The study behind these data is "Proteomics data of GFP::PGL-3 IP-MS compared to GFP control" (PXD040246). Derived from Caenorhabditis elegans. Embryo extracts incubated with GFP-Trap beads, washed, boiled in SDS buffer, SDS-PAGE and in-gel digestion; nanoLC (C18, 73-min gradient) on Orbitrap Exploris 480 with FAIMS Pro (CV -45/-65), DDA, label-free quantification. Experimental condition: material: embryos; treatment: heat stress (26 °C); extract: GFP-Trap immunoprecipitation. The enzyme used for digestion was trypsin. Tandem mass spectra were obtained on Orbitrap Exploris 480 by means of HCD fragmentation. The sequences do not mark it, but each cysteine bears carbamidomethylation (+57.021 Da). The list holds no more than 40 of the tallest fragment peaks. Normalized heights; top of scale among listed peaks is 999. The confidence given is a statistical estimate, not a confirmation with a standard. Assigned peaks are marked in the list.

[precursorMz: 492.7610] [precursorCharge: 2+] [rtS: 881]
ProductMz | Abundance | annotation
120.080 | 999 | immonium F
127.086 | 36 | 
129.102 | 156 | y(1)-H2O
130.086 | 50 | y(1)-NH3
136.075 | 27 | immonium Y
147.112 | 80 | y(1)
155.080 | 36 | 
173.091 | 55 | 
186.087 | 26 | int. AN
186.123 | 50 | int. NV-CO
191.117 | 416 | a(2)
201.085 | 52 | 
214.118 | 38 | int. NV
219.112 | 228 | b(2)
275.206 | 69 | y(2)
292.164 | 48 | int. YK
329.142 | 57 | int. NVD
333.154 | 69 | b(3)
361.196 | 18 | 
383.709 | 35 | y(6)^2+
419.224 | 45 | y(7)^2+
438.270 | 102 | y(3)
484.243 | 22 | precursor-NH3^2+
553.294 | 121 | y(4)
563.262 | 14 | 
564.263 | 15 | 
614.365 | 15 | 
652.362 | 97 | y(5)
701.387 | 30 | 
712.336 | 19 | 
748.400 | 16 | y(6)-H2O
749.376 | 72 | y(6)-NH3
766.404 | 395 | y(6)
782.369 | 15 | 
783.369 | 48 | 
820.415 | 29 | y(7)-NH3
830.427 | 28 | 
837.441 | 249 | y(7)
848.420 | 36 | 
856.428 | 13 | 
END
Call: FANVDYKK
Certainty: 99%
Formula: C46H69N11O13
Calculated monoisotopic mass: 983.5076 Da
Intensity explained: 89%
Cleavages seen: 7 of 7
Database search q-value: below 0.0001
Species: Caenorhabditis elegans
Precursor neutral mass: 983.507 Da